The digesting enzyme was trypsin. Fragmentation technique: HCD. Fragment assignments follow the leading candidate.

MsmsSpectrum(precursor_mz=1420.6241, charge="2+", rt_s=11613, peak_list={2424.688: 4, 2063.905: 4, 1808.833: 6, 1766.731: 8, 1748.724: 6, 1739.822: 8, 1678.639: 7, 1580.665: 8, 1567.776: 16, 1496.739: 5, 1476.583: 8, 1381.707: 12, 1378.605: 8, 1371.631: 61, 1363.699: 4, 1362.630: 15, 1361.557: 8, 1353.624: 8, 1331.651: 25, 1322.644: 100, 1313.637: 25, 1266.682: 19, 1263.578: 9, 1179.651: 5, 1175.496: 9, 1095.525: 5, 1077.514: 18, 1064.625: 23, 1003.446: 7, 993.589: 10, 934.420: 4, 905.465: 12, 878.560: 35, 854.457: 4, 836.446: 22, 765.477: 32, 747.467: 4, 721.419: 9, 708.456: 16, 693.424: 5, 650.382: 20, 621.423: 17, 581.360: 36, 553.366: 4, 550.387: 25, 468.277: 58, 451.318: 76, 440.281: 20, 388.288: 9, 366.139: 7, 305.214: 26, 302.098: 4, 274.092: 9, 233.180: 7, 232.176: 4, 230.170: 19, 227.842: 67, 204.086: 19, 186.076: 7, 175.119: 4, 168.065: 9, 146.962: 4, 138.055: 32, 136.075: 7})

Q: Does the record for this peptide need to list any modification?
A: Yes. Reportable: a TMTpro tag on the N-terminus, phosphorylation on S3, phosphorylation on S6 and a TMTpro tag on K21.

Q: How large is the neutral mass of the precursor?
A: By the relation M = (m/z − 1.00728) × 2, M is 2839.234 Da.

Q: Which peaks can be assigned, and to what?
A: 451.32 y1, 1371.63 precursor-H3PO4^2+, 468.28 b1, 581.36 b2, 878.56 y6, 765.48 y5, 305.21 whole tag, 550.39 y2, 1064.63 y8, 836.45 b5-H3PO4, 440.28 a1, 650.38 b3-H3PO4, 1266.68 y10, 621.42 y3, 1567.78 y13, 708.46 y4, 1381.71 y11, 993.59 y7, 721.42 b4-H3PO4, 1175.50 b8-H3PO4, 1739.82 y15, 1476.58 b11-H3PO4, 1361.56 b10-H3PO4, 1678.64 b13-H3PO4, 1003.45 b6-H3PO4, 136.08 imm. Y, 1808.83 y16-H3PO4, 1179.65 y9, 1496.74 y12, 934.42 b5, 1363.70 y11-H2O, 302.10 int DAD, 747.47 y5-H2O, 553.37 a2

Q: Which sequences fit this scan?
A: [+304.2071]-YLS[+79.9663]ADS[+79.9663]GDADDSDADLGSAVK[+304.2071] (prob. 99%)

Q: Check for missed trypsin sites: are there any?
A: The peptide contains none.